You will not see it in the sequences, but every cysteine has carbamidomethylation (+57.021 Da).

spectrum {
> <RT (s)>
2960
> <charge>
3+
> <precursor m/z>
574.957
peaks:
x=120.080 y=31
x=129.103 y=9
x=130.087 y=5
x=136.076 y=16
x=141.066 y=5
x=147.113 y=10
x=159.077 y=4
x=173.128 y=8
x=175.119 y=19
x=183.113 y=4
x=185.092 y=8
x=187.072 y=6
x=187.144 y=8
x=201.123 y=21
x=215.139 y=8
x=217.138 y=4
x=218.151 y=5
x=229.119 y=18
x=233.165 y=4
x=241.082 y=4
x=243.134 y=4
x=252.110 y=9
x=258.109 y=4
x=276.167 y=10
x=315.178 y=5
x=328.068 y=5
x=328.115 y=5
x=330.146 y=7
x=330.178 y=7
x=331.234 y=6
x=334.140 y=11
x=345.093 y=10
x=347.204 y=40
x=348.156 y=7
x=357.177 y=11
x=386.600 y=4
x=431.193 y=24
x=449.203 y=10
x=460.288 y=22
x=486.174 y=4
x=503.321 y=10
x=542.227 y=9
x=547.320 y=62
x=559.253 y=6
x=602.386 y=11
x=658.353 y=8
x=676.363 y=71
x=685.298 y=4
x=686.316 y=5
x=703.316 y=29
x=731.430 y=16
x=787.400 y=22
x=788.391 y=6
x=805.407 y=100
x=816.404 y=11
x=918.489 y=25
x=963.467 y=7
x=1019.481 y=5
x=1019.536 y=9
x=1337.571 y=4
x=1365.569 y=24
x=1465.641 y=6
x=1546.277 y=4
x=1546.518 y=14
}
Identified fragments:
m/z 805.407: y7
m/z 676.363: y6
m/z 547.320: y5
m/z 347.204: y3
m/z 918.489: y8
m/z 460.288: y4
m/z 787.400: y7-H2O
m/z 201.123: a2
m/z 175.119: y1
m/z 229.119: b2
m/z 136.076: imm. Y
m/z 357.177: b3
m/z 276.167: y2
m/z 449.203: internal PSYT
m/z 1019.536: y9
m/z 658.353: y6-H2O
m/z 187.144: internal TI-CO
m/z 185.092: internal PS
m/z 215.139: internal TI
m/z 330.146: internal PSY-H2O
m/z 330.178: y3-NH3
m/z 348.156: internal PSY
m/z 686.316: b6-H2O
m/z 258.109: internal EQ
m/z 243.134: internal IE
What it could be:
* VEQPSYTIEESIATR [high]
Monoisotopic mass: 1721.8472 Da; Protein: Transketolase (tkt, A0A0B7GWP7); Protein positions: 344-358
Likely interfering peptide: HNMILGHESCGEVVEVGSLVK (4+, m/z 574.29): y1 147.113, b2 252.110, y5 503.321, y6 602.386, y7 731.430, b9 1019.481, b12 1365.569

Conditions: Sample details: organism: Treponema phagedenis; material: cell pellet. Peptides were generated by digestion with trypsin. Spectra from Q Exactive.